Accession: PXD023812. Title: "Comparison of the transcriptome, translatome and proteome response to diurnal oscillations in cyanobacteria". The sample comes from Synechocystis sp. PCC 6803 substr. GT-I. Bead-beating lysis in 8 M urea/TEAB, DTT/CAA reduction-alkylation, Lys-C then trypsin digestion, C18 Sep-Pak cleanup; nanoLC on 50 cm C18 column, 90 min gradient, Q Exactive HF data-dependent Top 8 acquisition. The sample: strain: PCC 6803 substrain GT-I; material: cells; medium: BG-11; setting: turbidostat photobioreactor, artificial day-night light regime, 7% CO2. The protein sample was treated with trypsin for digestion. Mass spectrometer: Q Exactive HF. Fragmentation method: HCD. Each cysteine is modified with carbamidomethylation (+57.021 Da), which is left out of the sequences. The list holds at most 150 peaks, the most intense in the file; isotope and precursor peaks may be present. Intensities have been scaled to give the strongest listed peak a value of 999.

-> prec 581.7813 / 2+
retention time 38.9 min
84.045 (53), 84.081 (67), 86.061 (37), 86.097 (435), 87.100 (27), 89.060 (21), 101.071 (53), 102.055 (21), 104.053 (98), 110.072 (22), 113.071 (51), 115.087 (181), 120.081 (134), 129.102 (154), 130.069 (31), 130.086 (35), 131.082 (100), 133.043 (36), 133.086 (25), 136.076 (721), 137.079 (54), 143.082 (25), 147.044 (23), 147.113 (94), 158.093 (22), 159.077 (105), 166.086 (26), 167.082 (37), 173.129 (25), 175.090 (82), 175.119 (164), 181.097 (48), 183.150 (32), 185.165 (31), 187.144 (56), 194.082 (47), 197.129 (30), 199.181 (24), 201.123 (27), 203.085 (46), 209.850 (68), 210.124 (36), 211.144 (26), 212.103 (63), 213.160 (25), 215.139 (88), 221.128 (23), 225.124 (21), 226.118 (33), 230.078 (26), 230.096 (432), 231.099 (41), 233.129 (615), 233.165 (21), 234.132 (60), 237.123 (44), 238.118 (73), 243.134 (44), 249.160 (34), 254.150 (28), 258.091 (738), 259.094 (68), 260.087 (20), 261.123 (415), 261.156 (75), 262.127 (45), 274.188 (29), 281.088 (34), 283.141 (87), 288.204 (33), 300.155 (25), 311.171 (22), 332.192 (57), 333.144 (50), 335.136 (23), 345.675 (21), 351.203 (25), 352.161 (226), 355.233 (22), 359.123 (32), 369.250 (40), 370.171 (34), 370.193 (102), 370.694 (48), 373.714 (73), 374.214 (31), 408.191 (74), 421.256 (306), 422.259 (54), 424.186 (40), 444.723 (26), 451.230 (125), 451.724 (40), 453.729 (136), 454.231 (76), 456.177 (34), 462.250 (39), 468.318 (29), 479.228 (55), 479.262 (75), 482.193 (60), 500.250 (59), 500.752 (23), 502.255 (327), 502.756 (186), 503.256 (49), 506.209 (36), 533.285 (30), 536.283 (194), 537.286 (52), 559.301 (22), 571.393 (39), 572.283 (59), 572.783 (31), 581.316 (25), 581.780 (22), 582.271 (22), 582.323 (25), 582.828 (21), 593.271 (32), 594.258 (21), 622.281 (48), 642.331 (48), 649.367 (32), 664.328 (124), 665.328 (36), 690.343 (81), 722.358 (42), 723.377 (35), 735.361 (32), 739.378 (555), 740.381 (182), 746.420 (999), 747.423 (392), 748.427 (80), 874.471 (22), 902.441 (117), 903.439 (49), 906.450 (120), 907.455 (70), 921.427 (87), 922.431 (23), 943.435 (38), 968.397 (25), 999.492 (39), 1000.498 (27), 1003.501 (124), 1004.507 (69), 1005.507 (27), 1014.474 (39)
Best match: YPYPYFANK, confident
Modifications: none | Formula: C59H75N11O14 | Calculated monoisotopic mass: 1161.5495 Da | Precursor mass error: -1.2 ppm | Share of listed intensity explained: 31% | Cleavages seen: 8 of 8 | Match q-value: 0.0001 | Measured neutral mass: 1161.548 Da | Order taken from the database: none
Identified fragments: 84.081 -> imm K-NH3; 120.081 -> imm F; 129.102 -> y(1)-H2O; 130.086 -> y(1)-NH3; 136.076 -> imm Y; 137.079 -> imm Y 13C; 147.113 -> y(1); 233.129 -> a(2); 234.132 -> a(2) 13C; 261.123 -> b(2); 261.156 -> y(2); 262.127 -> b(2) 13C; 332.192 -> y(3); 370.193 -> y(6)++; 370.694 -> y(6)++ 13C; 408.191 -> internal-PYF; 424.186 -> b(3); 451.724 -> y(7)++; 479.228 -> internal-PYFA; 479.262 -> y(4); 500.250 -> y(8)++; 500.752 -> y(8)++ 13C; 581.780 -> precursor++; 593.271 -> internal-PYFAN; 642.331 -> y(5); 722.358 -> y(6)-NH3; 739.378 -> y(6); 740.381 -> y(6) 13C; 902.441 -> y(7); 903.439 -> y(7) 13C; 999.492 -> y(8); 1000.498 -> y(8) 13C
Further peaks fit a co-eluting peptide: LEGELGQMMR (2+), giving 175.119 -> y(1); 243.134 -> b(2); 300.155 -> b(3); 622.281 -> y(5); 735.361 -> y(6); 921.427 -> y(8)